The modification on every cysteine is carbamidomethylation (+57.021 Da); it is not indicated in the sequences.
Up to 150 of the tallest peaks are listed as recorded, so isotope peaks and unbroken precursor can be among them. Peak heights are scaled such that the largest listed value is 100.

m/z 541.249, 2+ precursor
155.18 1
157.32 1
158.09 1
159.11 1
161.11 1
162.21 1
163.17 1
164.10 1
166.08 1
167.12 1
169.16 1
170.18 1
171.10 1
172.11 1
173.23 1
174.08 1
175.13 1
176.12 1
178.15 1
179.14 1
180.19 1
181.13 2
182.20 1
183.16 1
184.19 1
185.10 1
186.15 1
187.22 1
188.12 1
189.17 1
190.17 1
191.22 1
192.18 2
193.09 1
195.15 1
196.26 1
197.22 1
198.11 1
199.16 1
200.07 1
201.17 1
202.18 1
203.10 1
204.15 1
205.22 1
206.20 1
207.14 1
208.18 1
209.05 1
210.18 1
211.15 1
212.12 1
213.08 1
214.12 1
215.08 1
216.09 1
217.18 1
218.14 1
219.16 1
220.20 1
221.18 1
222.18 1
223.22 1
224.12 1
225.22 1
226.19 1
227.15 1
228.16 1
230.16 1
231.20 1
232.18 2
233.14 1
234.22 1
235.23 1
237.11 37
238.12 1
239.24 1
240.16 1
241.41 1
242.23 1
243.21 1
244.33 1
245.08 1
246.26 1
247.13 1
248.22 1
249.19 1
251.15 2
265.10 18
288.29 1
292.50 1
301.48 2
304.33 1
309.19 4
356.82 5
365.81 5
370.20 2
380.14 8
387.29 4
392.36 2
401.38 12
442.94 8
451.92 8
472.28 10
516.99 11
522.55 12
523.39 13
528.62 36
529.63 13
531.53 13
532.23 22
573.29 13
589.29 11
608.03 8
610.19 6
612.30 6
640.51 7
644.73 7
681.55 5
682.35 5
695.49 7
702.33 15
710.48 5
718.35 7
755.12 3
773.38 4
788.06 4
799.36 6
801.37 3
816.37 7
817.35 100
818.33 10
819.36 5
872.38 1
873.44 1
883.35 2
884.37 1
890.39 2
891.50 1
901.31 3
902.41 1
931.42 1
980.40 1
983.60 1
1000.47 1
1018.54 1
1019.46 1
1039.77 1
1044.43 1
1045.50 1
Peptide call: TYDETYQR[+6.0201] [0.99]
Chemical formula: C40[13C]6H66N12O18
Matched intensity: 48%
Backbone bonds with an ion: 6 of 7
Matched peaks:
237.11 → a2
265.10 → b2
309.19 → y2
380.14 → b3
472.28 → y3
532.23 → parent-H2O++
573.29 → y4
610.19 → b5
702.33 → y5
755.12 → b6-H2O
773.38 → b6
799.36 → y6-H2O
817.35 → y6
818.33 → y6 isotope
901.31 → b7
902.41 → b7 isotope

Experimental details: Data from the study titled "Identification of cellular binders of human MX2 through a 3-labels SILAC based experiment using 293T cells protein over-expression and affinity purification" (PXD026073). The sample was prepared from Homo sapiens. Experimental condition: strain: 293T; material: cell lysate; extract: streptavidin affinity purification. Protein cleavage by trypsin. What were the spectra measured on? LTQ Orbitrap Velos. Fragment masses are of low resolution, good to about 0.5 m/z.